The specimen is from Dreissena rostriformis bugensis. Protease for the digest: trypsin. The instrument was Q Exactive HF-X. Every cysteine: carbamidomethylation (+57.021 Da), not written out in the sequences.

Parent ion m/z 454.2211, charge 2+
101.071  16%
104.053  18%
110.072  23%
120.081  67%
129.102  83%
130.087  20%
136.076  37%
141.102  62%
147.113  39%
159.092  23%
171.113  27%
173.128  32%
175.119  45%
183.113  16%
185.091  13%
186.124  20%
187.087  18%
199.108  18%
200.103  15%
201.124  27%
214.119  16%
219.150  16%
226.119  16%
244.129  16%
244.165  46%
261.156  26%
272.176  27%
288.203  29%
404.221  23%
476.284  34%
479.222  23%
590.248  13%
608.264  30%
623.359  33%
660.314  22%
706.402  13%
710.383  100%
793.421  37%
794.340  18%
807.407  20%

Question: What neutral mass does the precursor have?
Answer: Applying (m/z − 1.00728) × 2 yields 906.428 Da.

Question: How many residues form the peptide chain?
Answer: The peptide is 7 residues long.

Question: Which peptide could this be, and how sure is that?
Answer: LWESMNK
Estimated confidence: 99%

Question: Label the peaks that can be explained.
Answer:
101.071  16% ?
104.053  18% immonium M
110.072  23% ?
120.081  67% ?
129.102  83% y1-H2O+
130.087  20% y1-NH3+
136.076  37% ?
141.102  62% ?
147.113  39% y1+
159.092  23% immonium W
171.113  27% ?
173.128  32% ?
175.119  45% ?
183.113  16% ?
185.091  13% ?
186.124  20% ?
187.087  18% ?
199.108  18% ?
200.103  15% ?
201.124  27% ?
214.119  16% ?
219.150  16% ?
226.119  16% ?
244.129  16% y2-NH3+
244.165  46% ?
261.156  26% y2+
272.176  27% a2+
288.203  29% ?
404.221  23% ?
476.284  34% ?
479.222  23% y4+
590.248  13% y5-H2O+
608.264  30% y5+
623.359  33% ?
660.314  22% ?
706.402  13% ?
710.383  100% ?
793.421  37% ?
794.340  18% y6+
807.407  20% ?

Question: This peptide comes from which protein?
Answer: Glutathione S-transferase omega (DPMN_171246, A0A9D4E1C5, Dreissena polymorpha), residues 147 to 153.